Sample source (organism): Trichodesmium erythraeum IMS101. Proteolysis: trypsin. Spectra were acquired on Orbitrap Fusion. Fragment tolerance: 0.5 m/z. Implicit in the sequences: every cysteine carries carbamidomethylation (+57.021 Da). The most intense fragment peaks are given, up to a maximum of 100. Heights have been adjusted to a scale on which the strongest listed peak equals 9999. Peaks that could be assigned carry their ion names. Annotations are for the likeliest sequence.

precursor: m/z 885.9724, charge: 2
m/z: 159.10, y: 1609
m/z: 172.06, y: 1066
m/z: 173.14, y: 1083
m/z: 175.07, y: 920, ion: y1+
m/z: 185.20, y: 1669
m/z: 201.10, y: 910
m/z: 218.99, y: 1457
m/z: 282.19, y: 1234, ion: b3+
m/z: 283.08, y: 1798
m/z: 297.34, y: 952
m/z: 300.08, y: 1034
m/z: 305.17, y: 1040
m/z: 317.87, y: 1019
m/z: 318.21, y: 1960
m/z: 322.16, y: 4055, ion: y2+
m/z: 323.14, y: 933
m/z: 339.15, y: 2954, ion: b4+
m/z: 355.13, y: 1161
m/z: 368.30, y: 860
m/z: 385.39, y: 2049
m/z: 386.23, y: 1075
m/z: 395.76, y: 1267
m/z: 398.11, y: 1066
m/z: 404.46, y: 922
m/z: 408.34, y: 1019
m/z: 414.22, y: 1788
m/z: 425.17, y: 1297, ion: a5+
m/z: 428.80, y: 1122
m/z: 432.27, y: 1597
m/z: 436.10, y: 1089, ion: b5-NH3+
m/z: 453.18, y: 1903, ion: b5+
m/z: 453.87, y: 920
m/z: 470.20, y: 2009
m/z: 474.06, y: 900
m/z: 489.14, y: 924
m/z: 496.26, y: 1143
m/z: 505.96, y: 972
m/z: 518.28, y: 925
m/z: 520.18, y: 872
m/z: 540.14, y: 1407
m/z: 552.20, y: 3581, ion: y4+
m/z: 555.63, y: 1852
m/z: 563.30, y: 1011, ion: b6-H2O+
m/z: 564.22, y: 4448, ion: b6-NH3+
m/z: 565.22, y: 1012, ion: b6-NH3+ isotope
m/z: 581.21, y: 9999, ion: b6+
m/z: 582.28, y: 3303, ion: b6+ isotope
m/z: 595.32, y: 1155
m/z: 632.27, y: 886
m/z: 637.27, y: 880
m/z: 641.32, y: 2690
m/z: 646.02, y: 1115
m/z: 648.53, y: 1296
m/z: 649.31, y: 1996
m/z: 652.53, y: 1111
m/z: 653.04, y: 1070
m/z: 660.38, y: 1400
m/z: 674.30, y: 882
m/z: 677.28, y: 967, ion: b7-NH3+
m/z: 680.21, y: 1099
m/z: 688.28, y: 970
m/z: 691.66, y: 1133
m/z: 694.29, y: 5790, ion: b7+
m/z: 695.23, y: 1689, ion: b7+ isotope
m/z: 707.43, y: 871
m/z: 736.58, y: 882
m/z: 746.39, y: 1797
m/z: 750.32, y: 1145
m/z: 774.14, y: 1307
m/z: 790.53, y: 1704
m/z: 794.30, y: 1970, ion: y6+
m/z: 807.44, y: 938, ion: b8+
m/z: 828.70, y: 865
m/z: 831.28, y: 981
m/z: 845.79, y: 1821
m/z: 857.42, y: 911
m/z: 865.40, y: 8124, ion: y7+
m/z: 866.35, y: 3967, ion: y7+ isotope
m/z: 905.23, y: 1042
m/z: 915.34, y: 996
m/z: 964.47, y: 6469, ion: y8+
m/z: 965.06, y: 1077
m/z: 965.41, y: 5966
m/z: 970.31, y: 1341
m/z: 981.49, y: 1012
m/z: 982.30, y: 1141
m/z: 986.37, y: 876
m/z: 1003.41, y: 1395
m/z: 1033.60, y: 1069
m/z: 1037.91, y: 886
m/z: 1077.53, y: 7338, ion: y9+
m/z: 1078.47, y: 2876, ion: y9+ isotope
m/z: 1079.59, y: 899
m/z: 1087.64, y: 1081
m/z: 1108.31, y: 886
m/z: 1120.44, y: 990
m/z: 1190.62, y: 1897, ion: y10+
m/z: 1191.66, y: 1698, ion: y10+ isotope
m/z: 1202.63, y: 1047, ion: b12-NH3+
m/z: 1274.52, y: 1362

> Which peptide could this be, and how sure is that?
1) [-17.0265]-QGIGNQLLVALETEFR (99%)

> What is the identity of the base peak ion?
That peak, m/z 581.21, is b6+: the first 6 residues (QGIGNQ), charge 1+.

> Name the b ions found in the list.
b3, b4, b5, b6, b7 and b8.

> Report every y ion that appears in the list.
y1, y2, y4, y6, y7, y8, y9 and y10.

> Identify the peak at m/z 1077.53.
At m/z 1077.53: y9+, corresponding to the last 9 residues (LVALETEFR), charge 1+.